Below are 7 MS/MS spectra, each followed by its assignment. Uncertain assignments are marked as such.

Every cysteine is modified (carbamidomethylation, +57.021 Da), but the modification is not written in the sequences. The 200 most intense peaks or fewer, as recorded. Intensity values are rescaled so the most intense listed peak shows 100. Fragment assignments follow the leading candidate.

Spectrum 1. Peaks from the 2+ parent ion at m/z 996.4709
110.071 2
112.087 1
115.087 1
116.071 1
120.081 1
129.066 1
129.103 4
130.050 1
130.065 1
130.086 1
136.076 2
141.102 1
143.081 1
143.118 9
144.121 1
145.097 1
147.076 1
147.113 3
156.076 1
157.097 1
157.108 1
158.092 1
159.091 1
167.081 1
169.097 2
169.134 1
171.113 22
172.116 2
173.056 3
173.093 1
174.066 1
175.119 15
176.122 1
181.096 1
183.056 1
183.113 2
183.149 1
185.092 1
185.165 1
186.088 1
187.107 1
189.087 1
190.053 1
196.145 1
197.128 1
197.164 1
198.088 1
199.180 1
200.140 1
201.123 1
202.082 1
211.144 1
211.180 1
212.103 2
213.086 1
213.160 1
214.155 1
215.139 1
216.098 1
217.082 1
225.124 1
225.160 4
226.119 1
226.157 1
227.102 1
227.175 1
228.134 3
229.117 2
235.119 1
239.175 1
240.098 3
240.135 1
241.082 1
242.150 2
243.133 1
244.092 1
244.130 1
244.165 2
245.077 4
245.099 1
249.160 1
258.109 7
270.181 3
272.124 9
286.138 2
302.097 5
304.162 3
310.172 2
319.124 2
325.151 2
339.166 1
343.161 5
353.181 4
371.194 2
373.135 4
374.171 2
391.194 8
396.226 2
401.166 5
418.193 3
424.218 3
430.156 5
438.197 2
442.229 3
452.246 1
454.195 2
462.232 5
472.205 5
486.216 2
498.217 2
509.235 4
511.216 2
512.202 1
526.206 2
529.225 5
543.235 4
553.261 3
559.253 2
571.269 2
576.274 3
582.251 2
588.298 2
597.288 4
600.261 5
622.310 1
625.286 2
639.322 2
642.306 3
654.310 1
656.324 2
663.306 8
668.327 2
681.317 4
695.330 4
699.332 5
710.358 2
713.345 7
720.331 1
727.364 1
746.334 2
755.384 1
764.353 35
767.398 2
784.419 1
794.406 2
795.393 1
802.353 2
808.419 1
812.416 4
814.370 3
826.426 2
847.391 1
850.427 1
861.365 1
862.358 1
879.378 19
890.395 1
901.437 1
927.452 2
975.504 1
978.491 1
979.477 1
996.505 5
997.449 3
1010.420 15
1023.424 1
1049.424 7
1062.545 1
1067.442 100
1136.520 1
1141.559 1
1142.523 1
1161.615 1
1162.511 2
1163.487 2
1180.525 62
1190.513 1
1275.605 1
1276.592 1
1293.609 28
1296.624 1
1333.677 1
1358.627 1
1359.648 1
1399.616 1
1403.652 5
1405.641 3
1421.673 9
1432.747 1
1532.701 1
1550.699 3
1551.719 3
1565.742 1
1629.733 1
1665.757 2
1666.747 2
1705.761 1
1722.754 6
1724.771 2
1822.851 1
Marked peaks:
175.119	y1+
304.162	y2+
391.194	y3+
462.232	y4+
576.274	y5+
663.306	y6+
764.353	y7+
879.378	y8+
1010.420	y9+
1067.442	y10+
1180.525	y11+
1293.609	y12+
1421.673	y13+
1550.699	y14+
1722.754	y16+
171.113	b2+
270.181	b3+
442.229	b5+
571.269	b6+
699.332	b7+
812.416	b8+
157.108	y1-H2O+
158.092	y1-NH3+
374.171	y3-NH3+
559.253	y5-NH3+
861.365	y8-H2O+
862.358	y8-NH3+
1049.424	y10-H2O+
1162.511	y11-H2O+
582.251	y11-NH3++
1275.605	y12-H2O+
1276.592	y12-NH3+
1403.652	y13-H2O+
1532.701	y14-H2O+
424.218	b5-H2O+
553.261	b6-H2O+
681.317	b7-H2O+
794.406	b8-H2O+
795.393	b8-NH3+
143.118	a2+
784.419	a8+
129.103	int. VG-CO
157.097	int. VG
173.056	int. GD
186.088	int. NA
189.087	int. TS
199.180	int. LL-CO
202.082	int. SN
214.155	int. QL-CO
217.082	int. DT
227.175	int. LL
228.134	int. AVG
240.098	int. EQ-H2O
242.150	int. QL
245.077	int. DE
258.109	int. EQ
272.124	int. VGD
302.097	int. GDE
343.161	int. AVGD
353.181	int. EQL-H2O
371.194	int. EQL
373.135	int. DEQ
401.166	int. VGDE
430.156	int. GDEQ
486.216	int. DEQL
112.087	imm(R-NH3)
144.121	a2+ M+1
172.116	b2+ M+1
176.122	y1+ M+1
Best match: VAVGDEQLLGMDTSNASER
Posterior probability: 0.99
Other possibilities: nothing close
PTMs: none | Explained intensity: 72% | Bonds covered: 16 of 18

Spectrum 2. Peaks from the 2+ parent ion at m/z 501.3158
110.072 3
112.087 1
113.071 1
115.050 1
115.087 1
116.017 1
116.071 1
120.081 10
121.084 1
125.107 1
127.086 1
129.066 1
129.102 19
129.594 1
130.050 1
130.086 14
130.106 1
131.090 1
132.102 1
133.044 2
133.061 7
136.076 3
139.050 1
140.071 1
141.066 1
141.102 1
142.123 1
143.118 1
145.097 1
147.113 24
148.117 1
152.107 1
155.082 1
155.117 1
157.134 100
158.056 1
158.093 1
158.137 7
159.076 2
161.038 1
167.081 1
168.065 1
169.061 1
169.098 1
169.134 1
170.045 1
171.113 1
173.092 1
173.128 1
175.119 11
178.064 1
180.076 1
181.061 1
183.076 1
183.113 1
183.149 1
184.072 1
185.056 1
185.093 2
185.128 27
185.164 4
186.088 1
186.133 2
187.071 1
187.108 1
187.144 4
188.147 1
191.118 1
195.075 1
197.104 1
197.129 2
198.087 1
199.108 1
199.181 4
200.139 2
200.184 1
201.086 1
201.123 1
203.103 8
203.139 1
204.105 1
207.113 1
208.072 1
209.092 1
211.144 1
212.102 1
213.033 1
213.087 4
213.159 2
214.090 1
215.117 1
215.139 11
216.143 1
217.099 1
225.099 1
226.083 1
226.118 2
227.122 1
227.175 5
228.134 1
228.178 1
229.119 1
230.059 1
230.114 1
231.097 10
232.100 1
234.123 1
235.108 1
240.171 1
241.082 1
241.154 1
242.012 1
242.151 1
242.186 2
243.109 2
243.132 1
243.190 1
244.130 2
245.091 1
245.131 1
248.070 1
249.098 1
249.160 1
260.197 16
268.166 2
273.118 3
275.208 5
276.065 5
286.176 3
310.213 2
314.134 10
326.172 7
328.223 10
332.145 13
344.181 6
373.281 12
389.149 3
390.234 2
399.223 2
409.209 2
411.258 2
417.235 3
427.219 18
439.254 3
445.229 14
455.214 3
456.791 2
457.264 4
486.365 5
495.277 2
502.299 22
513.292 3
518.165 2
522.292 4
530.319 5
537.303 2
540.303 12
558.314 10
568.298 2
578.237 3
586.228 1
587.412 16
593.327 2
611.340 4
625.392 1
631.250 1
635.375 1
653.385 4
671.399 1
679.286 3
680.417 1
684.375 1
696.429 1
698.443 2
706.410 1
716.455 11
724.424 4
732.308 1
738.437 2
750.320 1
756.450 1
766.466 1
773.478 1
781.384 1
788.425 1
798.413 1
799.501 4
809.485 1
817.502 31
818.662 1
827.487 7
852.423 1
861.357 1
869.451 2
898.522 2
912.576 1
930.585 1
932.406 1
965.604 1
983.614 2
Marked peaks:
147.113	y1+
260.197	y2+
373.281	y3+
486.365	y4+
587.412	y5+
716.455	y6+
817.502	y7+
930.585	y8+
185.128	b2+
286.176	b3+
129.102	y1-H2O+
130.086	y1-NH3+
242.186	y2-H2O+
698.443	y6-H2O+
912.576	y8-H2O+
456.791	y8-H2O++
268.166	b3-H2O+
611.340	b6-H2O+
724.424	b7-H2O+
157.134	a2+
187.144	int. LT-CO
197.129	int. LT-H2O
199.181	int. LL-CO
203.103	int. TE-CO
213.087	int. TE-H2O
215.139	int. LT
227.175	int. LL
231.097	int. TE
310.213	int. TLL-H2O
314.134	int. TET-H2O
326.172	int. LTE-H2O
328.223	int. TLL
332.145	int. TET
344.181	int. LTE
445.229	int. LTET
457.264	int. ETLL
131.090	y1-NH3+ M+1
148.117	y1+ M+1
158.137	a2+ M+1
186.133	b2+ M+1
188.147	int. LT-CO M+1
200.184	int. LL-CO M+1
204.105	int. TE-CO M+1
214.090	int. TE-H2O M+1
216.143	int. LT M+1
228.178	int. LL M+1
232.100	int. TE M+1
243.190	y2-H2O+ M+1
Best match: ALTETLLIK
Posterior probability: 0.99
Other possibilities: nothing close
PTMs: none | Explained intensity: 62% | Bonds covered: 8 of 8

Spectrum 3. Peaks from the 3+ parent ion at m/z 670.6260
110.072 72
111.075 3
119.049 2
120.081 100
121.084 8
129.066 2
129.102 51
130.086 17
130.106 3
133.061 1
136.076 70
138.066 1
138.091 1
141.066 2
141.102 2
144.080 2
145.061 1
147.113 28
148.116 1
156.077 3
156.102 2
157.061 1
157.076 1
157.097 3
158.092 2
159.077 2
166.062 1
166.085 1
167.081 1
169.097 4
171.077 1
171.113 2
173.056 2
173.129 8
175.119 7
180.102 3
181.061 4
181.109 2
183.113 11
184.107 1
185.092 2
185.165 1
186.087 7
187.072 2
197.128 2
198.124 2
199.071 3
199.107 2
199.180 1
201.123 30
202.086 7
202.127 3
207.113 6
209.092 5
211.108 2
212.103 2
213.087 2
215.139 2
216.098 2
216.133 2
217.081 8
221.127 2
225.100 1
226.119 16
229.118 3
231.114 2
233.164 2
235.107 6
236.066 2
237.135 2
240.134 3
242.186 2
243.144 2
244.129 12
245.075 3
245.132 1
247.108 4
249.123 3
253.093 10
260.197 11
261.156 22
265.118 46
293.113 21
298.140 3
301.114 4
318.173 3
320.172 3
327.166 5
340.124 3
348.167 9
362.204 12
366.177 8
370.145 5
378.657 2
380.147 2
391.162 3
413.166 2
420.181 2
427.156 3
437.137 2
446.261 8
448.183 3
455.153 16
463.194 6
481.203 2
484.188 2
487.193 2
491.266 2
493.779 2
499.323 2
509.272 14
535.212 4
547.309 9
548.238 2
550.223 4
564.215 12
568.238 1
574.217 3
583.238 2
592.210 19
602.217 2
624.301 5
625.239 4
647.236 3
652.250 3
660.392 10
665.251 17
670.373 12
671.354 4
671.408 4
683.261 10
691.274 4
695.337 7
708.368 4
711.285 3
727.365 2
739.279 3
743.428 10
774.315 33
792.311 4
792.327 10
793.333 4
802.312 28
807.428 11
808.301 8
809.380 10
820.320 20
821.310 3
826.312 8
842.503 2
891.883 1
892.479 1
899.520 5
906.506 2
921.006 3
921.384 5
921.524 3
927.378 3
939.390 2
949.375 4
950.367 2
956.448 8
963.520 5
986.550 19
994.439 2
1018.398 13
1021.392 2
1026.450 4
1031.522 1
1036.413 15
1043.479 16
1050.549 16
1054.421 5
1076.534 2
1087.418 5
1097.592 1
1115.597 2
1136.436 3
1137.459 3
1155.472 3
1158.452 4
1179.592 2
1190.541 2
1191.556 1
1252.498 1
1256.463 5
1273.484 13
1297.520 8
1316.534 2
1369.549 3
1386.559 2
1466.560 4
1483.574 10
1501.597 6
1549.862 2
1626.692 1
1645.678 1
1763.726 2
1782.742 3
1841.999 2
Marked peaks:
147.113	y1+
261.156	y2+
362.204	y3+
509.272	y4+
624.301	y5+
695.337	y6+
348.167	y6++
809.380	y7+
956.448	y8+
1043.479	y9+
1190.541	y10+
229.118	b2+
366.177	b3+
481.203	b4+
568.238	b5+
683.261	b6+
820.320	b7+
1054.421	b9+
1386.559	b12+
1501.597	b13+
129.102	y1-H2O+
130.086	y1-NH3+
243.144	y2-H2O+
244.129	y2-NH3+
491.266	y4-H2O+
1026.450	y9-NH3+
1626.692	y14-H2O+
1763.726	y15-H2O+
211.108	b2-H2O+
463.194	b4-H2O+
550.223	b5-H2O+
665.251	b6-H2O+
802.312	b7-H2O+
949.375	b8-H2O+
1036.413	b9-H2O+
1297.520	b11-H2O+
1369.549	b12-NH3+
1483.574	b13-H2O+
201.123	a2+
792.327	a7+
158.092	int. NA-CO
159.077	int. AD-CO
186.087	int. NA
187.072	int. AD
207.113	int. FS-CO
216.098	int. TN
221.127	int. FT-CO
225.100	int. HD-CO
231.114	int. FT-H2O
235.107	int. FS
237.135	int. VH
249.123	int. FT
253.093	int. HD
301.114	int. NAD
340.124	int. HDS
448.183	int. FNAD
455.153	int. HDSD
487.193	int. SDHF
110.072	imm(H)
120.081	imm(F)
111.075	imm(H) M+1
121.084	imm(F) M+1
130.106	y1-H2O+ M+1
148.116	y1+ M+1
202.127	a2+ M+1
245.132	y2-NH3+ M+1
793.333	a7+ M+1
Best match: EVHDSDHFSFNADFTNK
Posterior probability: 0.99
Other possibilities: nothing close
PTMs: none | Explained intensity: 51% | Bonds covered: 15 of 16

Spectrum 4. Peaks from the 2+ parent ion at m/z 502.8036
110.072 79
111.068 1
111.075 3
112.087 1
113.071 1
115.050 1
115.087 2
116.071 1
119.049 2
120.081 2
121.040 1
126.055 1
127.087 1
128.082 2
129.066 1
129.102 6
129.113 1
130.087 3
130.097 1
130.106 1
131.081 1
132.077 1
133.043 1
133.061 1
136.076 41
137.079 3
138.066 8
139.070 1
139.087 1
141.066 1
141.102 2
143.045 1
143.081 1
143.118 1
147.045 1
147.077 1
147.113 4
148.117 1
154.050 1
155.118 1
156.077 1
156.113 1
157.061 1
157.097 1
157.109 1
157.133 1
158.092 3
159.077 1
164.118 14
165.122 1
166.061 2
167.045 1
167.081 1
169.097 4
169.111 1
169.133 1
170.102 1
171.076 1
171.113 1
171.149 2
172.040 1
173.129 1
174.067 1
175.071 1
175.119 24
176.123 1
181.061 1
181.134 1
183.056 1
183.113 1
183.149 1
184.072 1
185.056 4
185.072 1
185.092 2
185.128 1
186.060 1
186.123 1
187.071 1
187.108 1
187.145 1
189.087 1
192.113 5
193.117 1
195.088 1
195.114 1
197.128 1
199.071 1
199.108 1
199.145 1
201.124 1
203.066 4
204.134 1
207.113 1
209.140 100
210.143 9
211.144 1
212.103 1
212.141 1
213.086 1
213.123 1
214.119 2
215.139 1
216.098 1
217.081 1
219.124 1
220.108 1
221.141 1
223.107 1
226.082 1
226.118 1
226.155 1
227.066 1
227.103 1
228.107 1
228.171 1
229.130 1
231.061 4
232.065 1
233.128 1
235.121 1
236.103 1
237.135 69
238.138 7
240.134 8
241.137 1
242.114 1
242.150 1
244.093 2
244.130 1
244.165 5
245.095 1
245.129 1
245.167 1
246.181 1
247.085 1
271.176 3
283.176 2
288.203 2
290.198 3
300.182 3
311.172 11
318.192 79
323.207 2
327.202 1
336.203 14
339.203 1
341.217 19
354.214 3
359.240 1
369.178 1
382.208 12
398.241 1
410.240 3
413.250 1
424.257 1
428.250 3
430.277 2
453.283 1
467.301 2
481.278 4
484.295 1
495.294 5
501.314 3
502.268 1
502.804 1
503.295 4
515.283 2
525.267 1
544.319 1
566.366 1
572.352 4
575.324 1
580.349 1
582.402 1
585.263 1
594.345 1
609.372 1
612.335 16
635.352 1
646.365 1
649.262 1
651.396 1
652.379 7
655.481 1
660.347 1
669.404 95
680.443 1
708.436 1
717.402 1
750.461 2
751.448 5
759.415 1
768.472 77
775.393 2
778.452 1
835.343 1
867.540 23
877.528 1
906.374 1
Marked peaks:
175.119	y1+
288.203	y2+
359.240	y3+
430.277	y4+
572.352	y6+
669.404	y7+
768.472	y8+
867.540	y9+
237.135	b2+
336.203	b3+
575.324	b6+
646.365	b7+
717.402	b8+
157.109	y1-H2O+
158.092	y1-NH3+
271.176	y2-NH3+
413.250	y4-NH3+
652.379	y7-NH3+
751.448	y8-NH3+
219.124	b2-H2O+
318.192	b3-H2O+
209.140	a2+
502.804	precursor++
115.087	int. AA-CO
141.102	int. PA-CO
143.081	int. AA
157.133	int. AL-CO
169.097	int. PA
169.133	int. VP-CO
171.149	int. VV-CO
185.128	int. AL
197.128	int. VP
199.145	int. VV
214.119	int. AAA
240.134	int. PAA
311.172	int. PAAA
327.202	int. AAAL
339.203	int. VPAA
382.208	int. PAAAA
495.294	int. PAAAAL
110.072	imm(H)
112.087	imm(R-NH3)
129.113	imm(R)
111.075	imm(H) M+1
170.102	int. PA M+1
176.123	y1+ M+1
210.143	a2+ M+1
211.144	a2+ M+2
238.138	b2+ M+1
241.137	int. PAA M+1
Best match: HVVPAAAALR
Posterior probability: 0.99
Other possibilities: nothing close
PTMs: none | Explained intensity: 73% | Bonds covered: 8 of 9

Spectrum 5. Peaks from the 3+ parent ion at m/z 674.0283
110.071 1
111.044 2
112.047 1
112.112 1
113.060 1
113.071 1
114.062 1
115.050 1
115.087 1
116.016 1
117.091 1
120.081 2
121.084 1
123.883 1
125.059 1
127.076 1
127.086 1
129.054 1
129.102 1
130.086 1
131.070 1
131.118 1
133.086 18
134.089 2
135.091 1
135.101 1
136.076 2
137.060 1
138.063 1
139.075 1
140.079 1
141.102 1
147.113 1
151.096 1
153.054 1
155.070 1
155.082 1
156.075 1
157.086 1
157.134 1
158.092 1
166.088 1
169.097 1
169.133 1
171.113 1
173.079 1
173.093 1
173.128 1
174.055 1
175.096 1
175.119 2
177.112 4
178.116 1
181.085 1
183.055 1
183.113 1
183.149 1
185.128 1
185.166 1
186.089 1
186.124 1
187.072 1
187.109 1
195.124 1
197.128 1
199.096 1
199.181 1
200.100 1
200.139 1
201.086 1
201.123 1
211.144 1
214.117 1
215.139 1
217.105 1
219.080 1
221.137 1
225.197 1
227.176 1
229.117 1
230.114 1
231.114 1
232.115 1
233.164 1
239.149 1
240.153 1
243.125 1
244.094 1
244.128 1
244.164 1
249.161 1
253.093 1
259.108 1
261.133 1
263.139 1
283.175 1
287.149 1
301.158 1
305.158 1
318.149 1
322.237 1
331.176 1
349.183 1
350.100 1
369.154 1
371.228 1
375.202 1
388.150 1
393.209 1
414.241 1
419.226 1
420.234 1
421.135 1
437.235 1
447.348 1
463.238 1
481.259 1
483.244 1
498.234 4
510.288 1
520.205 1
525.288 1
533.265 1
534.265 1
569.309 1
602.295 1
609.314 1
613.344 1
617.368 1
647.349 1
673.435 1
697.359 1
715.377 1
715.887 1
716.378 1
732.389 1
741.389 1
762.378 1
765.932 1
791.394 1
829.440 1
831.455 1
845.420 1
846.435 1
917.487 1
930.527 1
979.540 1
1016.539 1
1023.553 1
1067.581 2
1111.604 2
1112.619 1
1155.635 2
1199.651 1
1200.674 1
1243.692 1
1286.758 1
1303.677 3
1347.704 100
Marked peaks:
175.119	y1+
617.368	y5+
732.389	y6+
831.455	y7+
930.527	y8+
253.093	b2+
463.238	b4+
534.265	b5+
647.349	b6+
762.378	b7+
158.092	y1-NH3+
110.071	imm(H)
Best match: HDPLALDVTQVVDILTDR
Posterior probability: 0.60
Other possibilities: nothing close

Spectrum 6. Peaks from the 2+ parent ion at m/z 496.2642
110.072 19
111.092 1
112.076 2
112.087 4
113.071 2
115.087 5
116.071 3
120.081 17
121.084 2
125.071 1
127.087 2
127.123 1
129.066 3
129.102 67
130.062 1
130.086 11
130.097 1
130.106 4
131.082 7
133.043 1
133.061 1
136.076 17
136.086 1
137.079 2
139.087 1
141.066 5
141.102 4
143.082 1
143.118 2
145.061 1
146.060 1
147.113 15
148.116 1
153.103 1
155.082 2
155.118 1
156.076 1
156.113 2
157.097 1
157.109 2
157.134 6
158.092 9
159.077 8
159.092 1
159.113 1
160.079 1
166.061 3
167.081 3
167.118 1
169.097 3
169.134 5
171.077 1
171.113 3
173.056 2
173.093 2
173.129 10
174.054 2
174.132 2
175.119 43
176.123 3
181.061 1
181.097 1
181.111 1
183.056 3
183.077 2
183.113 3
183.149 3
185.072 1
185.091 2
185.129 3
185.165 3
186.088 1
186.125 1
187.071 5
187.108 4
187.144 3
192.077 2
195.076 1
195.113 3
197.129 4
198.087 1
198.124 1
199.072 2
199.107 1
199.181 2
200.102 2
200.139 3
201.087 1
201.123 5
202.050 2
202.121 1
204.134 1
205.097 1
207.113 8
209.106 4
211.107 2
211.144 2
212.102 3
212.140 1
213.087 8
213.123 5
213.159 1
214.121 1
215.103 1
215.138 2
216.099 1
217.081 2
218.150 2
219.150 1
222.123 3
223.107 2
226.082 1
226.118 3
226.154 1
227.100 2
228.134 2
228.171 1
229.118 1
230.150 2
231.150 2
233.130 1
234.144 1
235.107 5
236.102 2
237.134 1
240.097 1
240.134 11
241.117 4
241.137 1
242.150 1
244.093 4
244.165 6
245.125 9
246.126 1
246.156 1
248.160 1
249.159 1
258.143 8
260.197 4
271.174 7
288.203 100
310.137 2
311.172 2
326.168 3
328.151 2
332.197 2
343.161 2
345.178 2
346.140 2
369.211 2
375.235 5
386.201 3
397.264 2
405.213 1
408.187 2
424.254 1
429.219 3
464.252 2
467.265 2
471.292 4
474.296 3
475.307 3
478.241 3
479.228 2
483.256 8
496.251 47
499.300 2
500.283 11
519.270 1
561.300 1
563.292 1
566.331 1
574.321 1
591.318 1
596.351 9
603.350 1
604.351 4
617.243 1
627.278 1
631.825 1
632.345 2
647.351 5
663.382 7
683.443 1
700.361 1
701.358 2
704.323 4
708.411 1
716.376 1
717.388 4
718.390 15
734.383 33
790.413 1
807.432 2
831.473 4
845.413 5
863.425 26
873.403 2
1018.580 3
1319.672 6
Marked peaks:
175.119	y1+
288.203	y2+
500.283	y4+
647.351	y5+
734.383	y6+
863.425	y7+
258.143	b2+
345.178	b3+
704.323	b6+
157.109	y1-H2O+
158.092	y1-NH3+
271.174	y2-NH3+
386.201	y3-NH3+
483.256	y4-NH3+
716.376	y6-H2O+
845.413	y7-H2O+
240.134	b2-H2O+
241.117	b2-NH3+
328.151	b3-NH3+
230.150	a2+
185.091	int. PD-CO
199.072	int. ES-H2O
201.123	int. DL-CO
207.113	int. SF-CO
213.087	int. PD
217.081	int. ES
229.118	int. DL
235.107	int. SF
112.087	imm(R-NH3)
120.081	imm(F)
121.084	imm(F) M+1
176.123	y1+ M+1
241.137	b2-H2O+ M+1
Best match: KESFPDLR
Posterior probability: 0.99
Other possibilities: nothing close
PTMs: none | Explained intensity: 38% | Bonds covered: 6 of 7

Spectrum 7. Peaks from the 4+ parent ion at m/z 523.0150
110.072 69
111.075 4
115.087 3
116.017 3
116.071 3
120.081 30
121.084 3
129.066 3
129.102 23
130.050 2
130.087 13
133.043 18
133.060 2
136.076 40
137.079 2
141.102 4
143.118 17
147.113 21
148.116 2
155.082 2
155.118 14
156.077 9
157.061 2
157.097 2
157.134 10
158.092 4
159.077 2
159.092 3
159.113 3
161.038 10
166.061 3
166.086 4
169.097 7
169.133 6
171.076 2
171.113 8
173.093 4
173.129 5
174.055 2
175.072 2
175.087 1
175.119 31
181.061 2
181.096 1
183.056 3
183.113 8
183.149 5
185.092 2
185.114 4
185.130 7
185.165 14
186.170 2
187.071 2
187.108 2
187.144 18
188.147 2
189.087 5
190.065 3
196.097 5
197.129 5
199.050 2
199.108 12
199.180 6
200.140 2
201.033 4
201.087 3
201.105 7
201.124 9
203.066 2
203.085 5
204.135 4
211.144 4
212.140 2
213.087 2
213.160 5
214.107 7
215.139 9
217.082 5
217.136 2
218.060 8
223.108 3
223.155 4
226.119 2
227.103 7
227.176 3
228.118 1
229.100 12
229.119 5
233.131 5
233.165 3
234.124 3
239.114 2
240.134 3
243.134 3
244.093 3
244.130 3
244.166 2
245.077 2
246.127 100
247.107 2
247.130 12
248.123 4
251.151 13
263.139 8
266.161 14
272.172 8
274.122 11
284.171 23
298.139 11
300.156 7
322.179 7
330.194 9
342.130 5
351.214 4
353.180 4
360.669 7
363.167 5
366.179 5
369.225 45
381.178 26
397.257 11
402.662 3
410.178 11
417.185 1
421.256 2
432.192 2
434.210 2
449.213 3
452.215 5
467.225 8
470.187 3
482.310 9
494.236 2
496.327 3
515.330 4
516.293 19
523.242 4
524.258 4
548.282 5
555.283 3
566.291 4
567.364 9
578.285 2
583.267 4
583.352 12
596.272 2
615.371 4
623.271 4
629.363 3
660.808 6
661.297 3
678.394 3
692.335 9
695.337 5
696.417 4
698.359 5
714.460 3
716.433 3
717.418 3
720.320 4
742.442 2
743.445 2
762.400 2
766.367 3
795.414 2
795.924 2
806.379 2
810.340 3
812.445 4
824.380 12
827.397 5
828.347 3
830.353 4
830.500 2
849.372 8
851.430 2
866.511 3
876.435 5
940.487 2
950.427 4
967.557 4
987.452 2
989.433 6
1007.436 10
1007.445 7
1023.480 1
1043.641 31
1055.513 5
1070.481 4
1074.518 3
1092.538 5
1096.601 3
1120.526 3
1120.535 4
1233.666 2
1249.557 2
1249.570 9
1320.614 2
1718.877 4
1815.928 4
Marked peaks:
147.113	y1+
284.171	y2+
397.257	y3+
496.327	y4+
567.364	y5+
866.511	y8+
967.557	y9+
1096.601	y10+
1233.666	y11+
795.414	y14++
1718.877	y15+
1815.928	y16+
274.122	b2+
129.102	y1-H2O+
130.087	y1-NH3+
266.161	y2-H2O+
678.394	y6-H2O+
851.430	y15-NH3++
133.043	a1+
246.127	a2+
300.156	int. GLE
342.130	int. PED
421.256	int. AVIH
470.187	int. PEDQ
494.236	int. DQLH
110.072	imm(H)
111.075	imm(H) M+1
148.116	y1+ M+1
247.130	a2+ M+1
Best match: CLPEDQLHETGLEAVIHK
Posterior probability: 0.90
Other possibilities: nothing close
PTMs: only the fixed ones | Explained intensity: 28% | Bonds covered: 12 of 17

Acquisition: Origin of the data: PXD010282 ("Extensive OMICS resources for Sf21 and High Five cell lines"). Organisms in this study: Spodoptera frugiperda and Trichoplusia ni. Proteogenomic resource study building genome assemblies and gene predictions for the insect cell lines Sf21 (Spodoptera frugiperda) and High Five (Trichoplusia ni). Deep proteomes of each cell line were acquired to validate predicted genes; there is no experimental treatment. The digesting enzyme was trypsin. The peak lists were processed by MaxQuant, which moves fragments of known charge to their 1+ m/z.